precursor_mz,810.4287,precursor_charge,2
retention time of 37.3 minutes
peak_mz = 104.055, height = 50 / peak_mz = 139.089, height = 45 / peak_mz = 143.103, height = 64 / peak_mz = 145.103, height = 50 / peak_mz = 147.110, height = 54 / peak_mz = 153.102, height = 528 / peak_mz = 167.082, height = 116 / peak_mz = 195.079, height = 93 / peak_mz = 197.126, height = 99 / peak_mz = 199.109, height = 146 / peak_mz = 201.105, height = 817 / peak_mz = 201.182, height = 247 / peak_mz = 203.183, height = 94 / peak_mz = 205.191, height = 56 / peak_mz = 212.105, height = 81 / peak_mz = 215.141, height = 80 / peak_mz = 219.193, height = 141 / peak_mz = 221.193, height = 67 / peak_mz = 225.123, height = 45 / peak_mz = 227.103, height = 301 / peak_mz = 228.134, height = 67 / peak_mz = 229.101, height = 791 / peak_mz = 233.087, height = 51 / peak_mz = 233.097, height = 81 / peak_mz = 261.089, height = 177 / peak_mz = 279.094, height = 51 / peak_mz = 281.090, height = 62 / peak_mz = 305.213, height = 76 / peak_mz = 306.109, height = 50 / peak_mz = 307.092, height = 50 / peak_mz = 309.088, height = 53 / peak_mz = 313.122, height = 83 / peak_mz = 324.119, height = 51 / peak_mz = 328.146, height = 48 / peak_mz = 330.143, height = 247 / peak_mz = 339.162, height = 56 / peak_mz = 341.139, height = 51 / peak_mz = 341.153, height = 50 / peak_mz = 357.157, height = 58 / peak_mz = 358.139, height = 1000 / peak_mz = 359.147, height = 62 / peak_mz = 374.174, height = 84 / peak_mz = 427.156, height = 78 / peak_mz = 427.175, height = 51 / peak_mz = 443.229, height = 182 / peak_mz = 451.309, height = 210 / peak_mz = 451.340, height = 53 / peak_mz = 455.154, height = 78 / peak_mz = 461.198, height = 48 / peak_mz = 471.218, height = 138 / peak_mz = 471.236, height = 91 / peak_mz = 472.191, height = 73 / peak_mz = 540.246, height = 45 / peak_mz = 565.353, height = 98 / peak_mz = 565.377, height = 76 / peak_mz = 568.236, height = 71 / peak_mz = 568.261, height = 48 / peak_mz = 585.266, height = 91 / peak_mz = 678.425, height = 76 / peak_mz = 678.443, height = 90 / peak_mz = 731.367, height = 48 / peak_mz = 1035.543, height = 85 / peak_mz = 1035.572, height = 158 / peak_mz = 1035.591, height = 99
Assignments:
* 104.055 = imm(M)
* 233.097 = a2
* 261.089 = b2
* 568.236 = b5-NH3
* 585.266 = b5
* 1035.543 = b9
* 1035.572 = y10
Likeliest peptide: (ac)-MSVPQTHVLQGPGAR
Certainty: tentative, 60%
Measured neutral mass: 1618.843 Da

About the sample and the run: Material from Rattus norvegicus was analysed. Conditions of this sample: strain: Sprague-Dawley; material: whole brain tissue; time: 24 h after surgery; mixed groups: cecal ligation and puncture sepsis and sham surgery. Digestion protease: trypsin. Acquired on TripleTOF 5600.